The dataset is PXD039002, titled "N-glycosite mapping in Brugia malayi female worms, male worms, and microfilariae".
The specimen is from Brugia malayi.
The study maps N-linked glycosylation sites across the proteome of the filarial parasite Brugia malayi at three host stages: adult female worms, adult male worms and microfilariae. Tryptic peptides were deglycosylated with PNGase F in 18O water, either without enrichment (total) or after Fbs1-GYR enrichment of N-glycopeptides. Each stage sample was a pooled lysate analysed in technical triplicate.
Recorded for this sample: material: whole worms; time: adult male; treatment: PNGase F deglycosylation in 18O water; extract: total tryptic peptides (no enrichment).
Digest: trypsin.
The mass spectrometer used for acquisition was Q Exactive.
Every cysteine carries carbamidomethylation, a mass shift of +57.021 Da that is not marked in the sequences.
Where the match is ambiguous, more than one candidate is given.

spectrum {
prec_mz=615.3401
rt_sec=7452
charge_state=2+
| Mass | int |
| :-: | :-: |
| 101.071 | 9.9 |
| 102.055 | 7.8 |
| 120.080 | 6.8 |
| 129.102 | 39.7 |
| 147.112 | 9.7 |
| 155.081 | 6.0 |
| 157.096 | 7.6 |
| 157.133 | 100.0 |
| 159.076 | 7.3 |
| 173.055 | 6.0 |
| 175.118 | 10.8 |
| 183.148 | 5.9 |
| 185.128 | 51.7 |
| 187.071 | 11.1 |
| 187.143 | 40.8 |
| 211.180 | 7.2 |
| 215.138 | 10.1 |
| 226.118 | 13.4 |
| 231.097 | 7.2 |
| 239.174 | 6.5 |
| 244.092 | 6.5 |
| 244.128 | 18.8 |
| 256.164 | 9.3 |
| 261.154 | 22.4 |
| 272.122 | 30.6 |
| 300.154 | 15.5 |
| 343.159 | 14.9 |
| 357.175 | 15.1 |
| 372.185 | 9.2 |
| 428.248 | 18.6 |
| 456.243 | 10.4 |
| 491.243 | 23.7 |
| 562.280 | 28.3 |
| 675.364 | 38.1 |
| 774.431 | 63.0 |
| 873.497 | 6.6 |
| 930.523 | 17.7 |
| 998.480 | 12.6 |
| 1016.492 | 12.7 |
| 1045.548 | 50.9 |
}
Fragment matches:
147.112  y1
261.154  y2
491.243  y4
562.280  y5
675.364  y6
774.431  y7
873.497  y8
930.523  y9
1045.548  y10
185.128  b2
300.154  b3
357.175  b4
456.243  b5
129.102  y1-H2O
244.128  y2-NH3
372.185  y3-H2O
428.248  y8-H2O++
157.133  a2
157.096  int(GV)
173.055  int(DG)
231.097  int(TE)
244.092  int(EN)
256.164  int(GVV)
272.122  int(DGV)
102.055  imm. E
Best match: ALDGVVLATENK
Conf.: 0.99
Mods: none | Calculated monoisotopic mass: 1228.6663 Da | Bond coverage: 9 of 11 | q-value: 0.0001 | From protein: Proteasome subunit alpha type (bma-pas-2, A0A0J9XPW0) | Location: 41-52 | Protein's organism: Brugia malayi | Neutral mass: 1228.666 Da